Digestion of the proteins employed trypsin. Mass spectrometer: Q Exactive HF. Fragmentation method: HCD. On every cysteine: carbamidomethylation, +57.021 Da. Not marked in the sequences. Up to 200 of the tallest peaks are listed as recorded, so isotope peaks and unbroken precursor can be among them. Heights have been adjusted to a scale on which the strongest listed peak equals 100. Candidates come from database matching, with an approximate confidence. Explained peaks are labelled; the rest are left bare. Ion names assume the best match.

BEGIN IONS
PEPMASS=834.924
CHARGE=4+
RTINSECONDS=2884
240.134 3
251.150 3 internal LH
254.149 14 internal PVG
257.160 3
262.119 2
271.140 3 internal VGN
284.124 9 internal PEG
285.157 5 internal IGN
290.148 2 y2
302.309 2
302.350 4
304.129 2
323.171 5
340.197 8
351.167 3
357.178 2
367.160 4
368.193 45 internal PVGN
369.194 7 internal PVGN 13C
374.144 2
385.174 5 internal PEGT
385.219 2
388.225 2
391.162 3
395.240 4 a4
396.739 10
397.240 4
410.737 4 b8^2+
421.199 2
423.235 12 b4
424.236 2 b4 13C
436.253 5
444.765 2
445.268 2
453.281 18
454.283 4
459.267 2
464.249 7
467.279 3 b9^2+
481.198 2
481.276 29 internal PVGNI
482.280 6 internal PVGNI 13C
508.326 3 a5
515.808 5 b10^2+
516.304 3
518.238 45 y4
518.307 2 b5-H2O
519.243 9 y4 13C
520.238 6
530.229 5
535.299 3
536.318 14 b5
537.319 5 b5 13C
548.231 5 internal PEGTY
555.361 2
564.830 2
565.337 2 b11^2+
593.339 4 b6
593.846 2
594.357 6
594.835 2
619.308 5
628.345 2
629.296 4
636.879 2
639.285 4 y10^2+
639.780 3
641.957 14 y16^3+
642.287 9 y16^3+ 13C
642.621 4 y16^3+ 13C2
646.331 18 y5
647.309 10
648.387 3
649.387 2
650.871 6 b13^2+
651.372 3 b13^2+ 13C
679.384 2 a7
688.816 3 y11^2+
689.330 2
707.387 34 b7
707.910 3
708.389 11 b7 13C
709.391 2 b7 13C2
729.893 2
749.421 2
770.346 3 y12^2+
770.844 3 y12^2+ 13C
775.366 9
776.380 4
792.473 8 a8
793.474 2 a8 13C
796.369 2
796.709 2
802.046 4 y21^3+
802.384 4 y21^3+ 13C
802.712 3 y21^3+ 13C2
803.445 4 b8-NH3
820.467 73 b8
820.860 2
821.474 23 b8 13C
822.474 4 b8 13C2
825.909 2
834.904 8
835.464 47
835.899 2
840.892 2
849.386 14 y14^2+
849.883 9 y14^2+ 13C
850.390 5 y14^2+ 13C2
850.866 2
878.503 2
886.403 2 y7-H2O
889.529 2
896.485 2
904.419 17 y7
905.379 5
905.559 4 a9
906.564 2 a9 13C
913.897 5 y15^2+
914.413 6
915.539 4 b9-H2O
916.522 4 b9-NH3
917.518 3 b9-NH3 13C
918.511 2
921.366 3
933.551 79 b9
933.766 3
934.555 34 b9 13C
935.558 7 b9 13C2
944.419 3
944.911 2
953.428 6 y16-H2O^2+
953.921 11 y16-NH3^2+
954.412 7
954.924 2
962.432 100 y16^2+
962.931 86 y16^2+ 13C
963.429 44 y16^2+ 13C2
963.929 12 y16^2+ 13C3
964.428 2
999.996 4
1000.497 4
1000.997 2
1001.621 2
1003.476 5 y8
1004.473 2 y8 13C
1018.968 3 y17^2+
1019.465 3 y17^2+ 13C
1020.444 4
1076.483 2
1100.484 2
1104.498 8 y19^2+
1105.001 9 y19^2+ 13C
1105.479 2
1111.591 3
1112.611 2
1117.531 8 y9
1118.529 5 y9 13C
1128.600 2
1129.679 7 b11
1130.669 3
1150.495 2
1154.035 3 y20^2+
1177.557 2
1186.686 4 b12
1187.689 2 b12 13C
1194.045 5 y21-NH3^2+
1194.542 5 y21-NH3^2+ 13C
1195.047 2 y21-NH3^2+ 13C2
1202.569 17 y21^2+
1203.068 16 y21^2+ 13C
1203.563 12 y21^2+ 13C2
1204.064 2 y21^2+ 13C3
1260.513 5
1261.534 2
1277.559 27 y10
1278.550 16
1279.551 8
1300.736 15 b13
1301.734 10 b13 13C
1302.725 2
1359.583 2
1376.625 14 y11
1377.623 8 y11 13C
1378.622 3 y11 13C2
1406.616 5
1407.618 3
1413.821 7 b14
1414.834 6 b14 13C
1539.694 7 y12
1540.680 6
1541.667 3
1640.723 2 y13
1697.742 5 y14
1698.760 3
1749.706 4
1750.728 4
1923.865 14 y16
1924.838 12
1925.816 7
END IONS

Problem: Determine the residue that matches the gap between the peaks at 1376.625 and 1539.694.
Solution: A difference of 163.069 is observed; it matches tyrosine (Y), residue mass 163.063.

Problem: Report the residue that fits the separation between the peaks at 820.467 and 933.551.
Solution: It works out to 113.084, which fits leucine or isoleucine (L/I) (residue mass 113.084).

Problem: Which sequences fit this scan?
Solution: ATLHIGNILPVGNIPEGTYVCNVEEKPMDR
P(correct): 99%

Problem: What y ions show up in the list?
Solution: y2, y4, y5, y7, y8, y9, y10, y11, y12, y13, y14, y15, y16, y17, y19, y20 and y21.

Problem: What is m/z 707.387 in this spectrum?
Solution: m/z 707.387 is b7: the first 7 residues (ATLHIGN), charge 1+.